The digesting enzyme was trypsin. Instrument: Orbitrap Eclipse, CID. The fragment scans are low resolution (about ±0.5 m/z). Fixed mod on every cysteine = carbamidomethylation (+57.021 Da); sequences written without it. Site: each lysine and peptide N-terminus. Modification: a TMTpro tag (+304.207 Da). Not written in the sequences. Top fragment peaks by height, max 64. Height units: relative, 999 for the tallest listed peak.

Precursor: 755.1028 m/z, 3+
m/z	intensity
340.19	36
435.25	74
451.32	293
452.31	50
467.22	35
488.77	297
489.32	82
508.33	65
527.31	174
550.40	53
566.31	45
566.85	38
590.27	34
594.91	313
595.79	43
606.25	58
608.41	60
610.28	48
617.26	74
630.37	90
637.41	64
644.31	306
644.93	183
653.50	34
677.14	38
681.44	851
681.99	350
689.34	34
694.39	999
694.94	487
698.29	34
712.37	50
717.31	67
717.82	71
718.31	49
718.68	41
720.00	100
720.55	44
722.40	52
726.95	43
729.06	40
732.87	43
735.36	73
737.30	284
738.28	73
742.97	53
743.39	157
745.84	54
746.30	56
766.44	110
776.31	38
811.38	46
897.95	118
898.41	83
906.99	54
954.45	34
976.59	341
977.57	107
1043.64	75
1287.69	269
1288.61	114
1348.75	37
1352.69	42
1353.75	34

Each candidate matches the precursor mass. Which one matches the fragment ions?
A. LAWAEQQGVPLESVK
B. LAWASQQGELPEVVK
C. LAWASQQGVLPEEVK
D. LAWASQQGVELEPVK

LAWAEQQGVPLESVK, candidate A. The matched b and y ions number 11 for A, 4 for B, 5 for C and 5 for D.

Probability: 99%
Peak annotations:
451.32,y1
550.40,y2
637.41,y3
766.44,y4
976.59,y6
488.77,y6^2
694.94,y10^2
489.32,b2
746.30,b4
566.31,b7^2
594.91,b8^2
1287.69,b9
644.31,b9^2
906.99,b14^2
897.95,b14-H2O^2
452.31,y1 M+1
977.57,y6 M+1
1288.61,b9 M+1